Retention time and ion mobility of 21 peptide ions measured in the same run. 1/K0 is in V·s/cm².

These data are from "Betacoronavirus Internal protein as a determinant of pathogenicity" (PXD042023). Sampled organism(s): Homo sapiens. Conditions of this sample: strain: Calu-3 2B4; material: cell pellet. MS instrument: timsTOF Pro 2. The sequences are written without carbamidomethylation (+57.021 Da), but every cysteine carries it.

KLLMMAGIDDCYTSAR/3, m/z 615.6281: 37.5 min, 1/K0 0.908
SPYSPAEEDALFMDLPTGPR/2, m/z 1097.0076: 48.1 min, 1/K0 1.226
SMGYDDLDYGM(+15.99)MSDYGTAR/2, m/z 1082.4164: 39.1 min, 1/K0 1.202
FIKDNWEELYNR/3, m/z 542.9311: 35.7 min, 1/K0 0.808
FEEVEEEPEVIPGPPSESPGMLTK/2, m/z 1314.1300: 43.0 min, 1/K0 1.314
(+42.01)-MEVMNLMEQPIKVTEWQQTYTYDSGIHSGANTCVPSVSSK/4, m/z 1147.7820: 53.0 min, 1/K0 1.174
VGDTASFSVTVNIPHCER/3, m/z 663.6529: 36.1 min, 1/K0 0.928
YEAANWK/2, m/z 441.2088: 16.1 min, 1/K0 0.764
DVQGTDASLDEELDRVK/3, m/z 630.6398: 35.2 min, 1/K0 0.882
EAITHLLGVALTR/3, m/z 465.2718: 41.9 min, 1/K0 0.775
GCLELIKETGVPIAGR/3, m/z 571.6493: 38.4 min, 1/K0 0.886
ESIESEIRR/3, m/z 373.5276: 17.8 min, 1/K0 0.705
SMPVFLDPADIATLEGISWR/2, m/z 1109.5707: 56.6 min, 1/K0 1.246
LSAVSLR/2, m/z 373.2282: 17.2 min, 1/K0 0.737
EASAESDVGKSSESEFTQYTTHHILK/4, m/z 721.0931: 31.3 min, 1/K0 0.932
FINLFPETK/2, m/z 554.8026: 42.2 min, 1/K0 0.876
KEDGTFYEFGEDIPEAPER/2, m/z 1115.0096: 39.8 min, 1/K0 1.207
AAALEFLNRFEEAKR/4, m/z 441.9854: 38.4 min, 1/K0 0.771
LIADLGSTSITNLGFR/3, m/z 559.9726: 47.1 min, 1/K0 0.885
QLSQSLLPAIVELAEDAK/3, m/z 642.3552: 54.6 min, 1/K0 0.928
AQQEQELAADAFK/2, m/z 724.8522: 29.1 min, 1/K0 0.969